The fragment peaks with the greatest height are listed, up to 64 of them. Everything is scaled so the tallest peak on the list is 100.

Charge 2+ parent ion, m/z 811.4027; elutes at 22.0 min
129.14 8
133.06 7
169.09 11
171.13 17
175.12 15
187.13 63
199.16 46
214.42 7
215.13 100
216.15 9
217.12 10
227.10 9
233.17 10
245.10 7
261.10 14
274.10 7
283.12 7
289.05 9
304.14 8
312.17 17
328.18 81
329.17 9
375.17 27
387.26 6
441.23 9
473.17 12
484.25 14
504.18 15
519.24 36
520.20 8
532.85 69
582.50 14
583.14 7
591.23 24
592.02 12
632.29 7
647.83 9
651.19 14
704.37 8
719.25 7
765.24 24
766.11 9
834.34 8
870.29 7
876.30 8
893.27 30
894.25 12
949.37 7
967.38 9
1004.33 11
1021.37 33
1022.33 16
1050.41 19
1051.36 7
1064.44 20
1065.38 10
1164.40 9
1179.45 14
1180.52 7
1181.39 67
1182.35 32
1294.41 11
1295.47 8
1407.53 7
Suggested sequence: TILIC(+57.02)QQNFEAER (confidence 99%)
Error: -1.3 ppm; Bond coverage: 11 of 12; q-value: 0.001; Neutral mass: 1620.791 Da
Explained peaks:
| m/z | ion |
|---|---|
| 175.12 | y1 |
| 187.13 | a2 |
| 215.13 | b2 |
| 304.14 | y2 |
| 328.18 | b3 |
| 375.17 | y3 |
| 441.23 | b4 |
| 504.18 | y4 |
| 583.14 | b5-H2O |
| 591.23 | y9 2+ |
| 647.83 | y10 2+ |
| 651.19 | y5 |
| 704.37 | y11 2+ |
| 765.24 | y6 |
| 766.11 | y6 M+1 |
| 876.30 | y7-NH3 |
| 893.27 | y7 |
| 894.25 | y7 M+1 |
| 1004.33 | y8-NH3 |
| 1021.37 | y8 |
| 1022.33 | y8 M+1 |
| 1164.40 | y9-NH3 |
| 1181.39 | y9 |
| 1182.35 | y9 M+1 |
| 1294.41 | y10 |
| 1295.47 | y10 M+1 |
| 1407.53 | y11 |

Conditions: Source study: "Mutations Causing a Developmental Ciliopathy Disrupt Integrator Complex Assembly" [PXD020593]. The study covers Drosophila melanogaster and Homo sapiens. The sample: strain: S2. Enzyme used for proteolysis: trypsin. Measurements were performed with Orbitrap Fusion as the instrument. Low-resolution MS/MS; allow 0.5 m/z on fragment masses.